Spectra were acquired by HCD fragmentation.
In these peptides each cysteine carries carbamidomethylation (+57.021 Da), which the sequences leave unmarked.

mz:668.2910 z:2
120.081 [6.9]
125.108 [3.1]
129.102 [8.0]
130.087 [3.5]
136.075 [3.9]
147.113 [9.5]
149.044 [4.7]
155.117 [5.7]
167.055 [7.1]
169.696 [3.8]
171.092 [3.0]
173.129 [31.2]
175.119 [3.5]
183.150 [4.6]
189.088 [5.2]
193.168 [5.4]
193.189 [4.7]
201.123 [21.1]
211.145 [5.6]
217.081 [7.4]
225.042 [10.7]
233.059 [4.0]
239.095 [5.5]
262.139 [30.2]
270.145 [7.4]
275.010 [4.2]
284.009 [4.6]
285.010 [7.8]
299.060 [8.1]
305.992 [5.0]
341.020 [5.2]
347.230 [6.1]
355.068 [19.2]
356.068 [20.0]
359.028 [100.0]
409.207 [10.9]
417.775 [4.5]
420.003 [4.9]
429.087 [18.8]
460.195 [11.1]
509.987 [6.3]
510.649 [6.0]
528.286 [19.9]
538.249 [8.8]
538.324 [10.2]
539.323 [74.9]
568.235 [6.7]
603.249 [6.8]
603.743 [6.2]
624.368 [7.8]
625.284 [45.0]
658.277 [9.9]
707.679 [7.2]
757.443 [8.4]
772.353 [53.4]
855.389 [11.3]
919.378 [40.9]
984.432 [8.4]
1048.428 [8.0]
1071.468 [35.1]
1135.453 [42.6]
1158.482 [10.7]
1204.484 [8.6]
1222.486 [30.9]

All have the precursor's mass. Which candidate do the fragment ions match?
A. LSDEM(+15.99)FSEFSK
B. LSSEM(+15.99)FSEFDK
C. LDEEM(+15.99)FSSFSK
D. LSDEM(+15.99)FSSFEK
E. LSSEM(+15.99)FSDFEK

B
Looking at matched b and y ions, we get 5 for A, 13 for B, 2 for C, 5 for D and 11 for E.

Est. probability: 99%
Marked peaks: 147.11: y1, 262.14: y2, 409.21: y3, 538.25: y4, 625.28: y5, 772.35: y6, 919.38: y7, 460.20: y7++, 1048.43: y8, 1135.45: y9, 568.24: y9++, 1222.49: y10, 201.12: b2, 129.10: y1-H2O, 130.09: y1-NH3, 855.39: y7-CH4SO, 984.43: y8-CH4SO, 1071.47: y9-CH4SO, 1204.48: y10-H2O, 270.15: b3-H2O, 173.13: a2, 189.09: int SE-CO, 217.08: int SE, 120.08: imm(F)